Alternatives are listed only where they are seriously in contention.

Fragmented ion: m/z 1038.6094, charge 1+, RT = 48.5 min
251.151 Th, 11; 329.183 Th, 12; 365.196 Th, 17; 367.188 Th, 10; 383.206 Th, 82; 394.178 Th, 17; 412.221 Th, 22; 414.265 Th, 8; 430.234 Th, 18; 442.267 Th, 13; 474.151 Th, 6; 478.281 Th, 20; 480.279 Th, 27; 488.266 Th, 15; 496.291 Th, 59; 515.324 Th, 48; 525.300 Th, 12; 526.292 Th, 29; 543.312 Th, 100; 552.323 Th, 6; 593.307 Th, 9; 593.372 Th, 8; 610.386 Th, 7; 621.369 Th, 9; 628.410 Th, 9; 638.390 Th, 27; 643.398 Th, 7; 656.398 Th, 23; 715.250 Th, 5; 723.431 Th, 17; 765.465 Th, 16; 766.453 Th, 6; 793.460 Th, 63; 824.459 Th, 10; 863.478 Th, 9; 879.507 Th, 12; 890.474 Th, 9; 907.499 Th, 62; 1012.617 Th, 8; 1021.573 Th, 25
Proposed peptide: TLTNIIHNL, probability 0.99
Mods: none
Error: +14.6 ppm
Matched intensity: 82%
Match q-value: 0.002
Protein's organism: Homo sapiens
What each peak is: 251.151 [int(IH)]; 329.183 [int(LTN)]; 365.196 [y3-18]; 383.206 [y3]; 412.221 [b4-18]; 430.234 [b4]; 442.267 [int(LTNI)]; 478.281 [y4-18]; 496.291 [y4]; 515.324 [a5]; 525.300 [b5-18]; 526.292 [b5-17]; 543.312 [b5]; 628.410 [a6]; 638.390 [b6-18]; 656.398 [b6]; 723.431 [y6]; 765.465 [a7]; 793.460 [b7]; 824.459 [y7]; 879.507 [a8]; 890.474 [b8-17]; 907.499 [b8]; 1021.573 [precursor-17]

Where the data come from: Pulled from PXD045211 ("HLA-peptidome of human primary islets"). Sample organism: Homo sapiens. No protease step here; the peptides were measured undigested. Tandem mass spectra were obtained on timsTOF SCP.